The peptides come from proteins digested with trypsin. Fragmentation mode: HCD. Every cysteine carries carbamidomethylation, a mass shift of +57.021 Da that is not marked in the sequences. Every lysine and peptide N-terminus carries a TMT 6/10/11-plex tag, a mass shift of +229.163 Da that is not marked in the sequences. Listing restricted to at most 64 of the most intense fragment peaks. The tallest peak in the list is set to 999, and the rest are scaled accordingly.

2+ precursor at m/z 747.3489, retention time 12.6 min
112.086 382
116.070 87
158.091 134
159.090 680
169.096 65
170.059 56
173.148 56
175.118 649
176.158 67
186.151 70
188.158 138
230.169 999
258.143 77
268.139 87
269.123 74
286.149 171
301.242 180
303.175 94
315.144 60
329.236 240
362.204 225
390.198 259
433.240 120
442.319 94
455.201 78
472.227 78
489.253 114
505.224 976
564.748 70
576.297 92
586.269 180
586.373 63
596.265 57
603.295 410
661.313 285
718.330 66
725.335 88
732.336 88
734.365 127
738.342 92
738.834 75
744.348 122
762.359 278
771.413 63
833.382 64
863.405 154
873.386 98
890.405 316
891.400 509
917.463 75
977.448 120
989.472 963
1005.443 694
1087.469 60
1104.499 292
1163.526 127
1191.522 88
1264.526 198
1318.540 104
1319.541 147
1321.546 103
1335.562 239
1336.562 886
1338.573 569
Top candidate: CDVGTENWQR
Est. probability: 0.99
Monoisotopic mass: 1492.6932 Da; Intensity explained: 71%; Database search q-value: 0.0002; Measured neutral mass: 1492.683 Da; Residues the ladder does not order: none
Explained peaks: y1 = 175.118; y2 = 303.175; y3 = 489.253; y4 = 603.295; y5 = 732.336; y6 = 833.382; y7 = 890.405; y8 = 989.472; y9 = 1104.499; b1 = 390.198; b2 = 505.224; b4 = 661.313; b5 = 762.359; b6 = 891.400; b7 = 1005.443; b8 = 1191.522; y1-NH3 = 158.091; y2-NH3 = 286.149; y3-NH3 = 472.227; y4-NH3 = 586.269; y9-NH3 = 1087.469; b5-H2O = 744.348; b6-H2O = 873.386; a1 = 362.204; a3 = 576.297; a5 = 734.365; a6 = 863.405; a7 = 977.448; a8 = 1163.526; precursor-H2O++ = 738.342; precursor-NH3++ = 738.834; int(VGT) = 258.143; int(WQ) = 315.144; imm. R-NH3 = 112.086; imm. W = 159.090; intact tag = 230.169